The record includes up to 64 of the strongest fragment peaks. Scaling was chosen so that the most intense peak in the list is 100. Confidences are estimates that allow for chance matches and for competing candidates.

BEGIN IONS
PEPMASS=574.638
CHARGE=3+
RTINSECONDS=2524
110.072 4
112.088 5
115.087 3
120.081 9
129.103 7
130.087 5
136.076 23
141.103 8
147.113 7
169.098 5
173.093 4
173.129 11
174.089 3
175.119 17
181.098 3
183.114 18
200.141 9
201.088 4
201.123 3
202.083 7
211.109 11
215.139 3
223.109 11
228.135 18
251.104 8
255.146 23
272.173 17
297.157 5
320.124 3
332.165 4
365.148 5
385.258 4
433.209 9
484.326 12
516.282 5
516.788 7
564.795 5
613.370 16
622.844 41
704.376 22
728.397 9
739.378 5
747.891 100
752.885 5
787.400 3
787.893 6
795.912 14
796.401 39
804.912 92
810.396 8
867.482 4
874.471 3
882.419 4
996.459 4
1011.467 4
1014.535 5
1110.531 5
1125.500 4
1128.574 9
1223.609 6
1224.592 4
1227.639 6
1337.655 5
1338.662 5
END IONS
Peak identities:
175.119	y1+ +R
272.173	y2+ +P
385.258	y3+ +L
484.326	y4+ +V
613.370	y5+ +E
728.397	y6+ +D
622.844	y10++
704.376	y11++ +Y
747.891	y12++ +S
804.912	y13++ +N
228.135	b2+ +IN
1337.655	b11+
255.146	y2-NH3+
1014.535	y8-NH3+
564.795	y9-NH3++
739.378	y12-NH3++
795.912	y13-H2O++
796.401	y13-NH3++
211.109	b2-NH3+
297.157	b3-H2O+
200.141	a2+
174.089	int(NS-CO)
202.083	int(NS)
223.109	int(SY-CO)
251.104	int(SY)
365.148	int(NSY)
112.088	Imm-R-NH3
120.081	Imm-F
136.076	Imm-Y
1338.662	b11+ isotope
Interpretation: INSYVNFRDEVLPR
Posterior probability: 99%
Lower-ranked matches: n/a
Elemental formula: C77H120N22O23 | Cleavages seen: 10 of 13 | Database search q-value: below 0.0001 | Neutral mass: 1720.892 Da | Residues whose order the peaks leave open: V5-R8

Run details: Proteins were digested with trypsin. Fragmentation: HCD.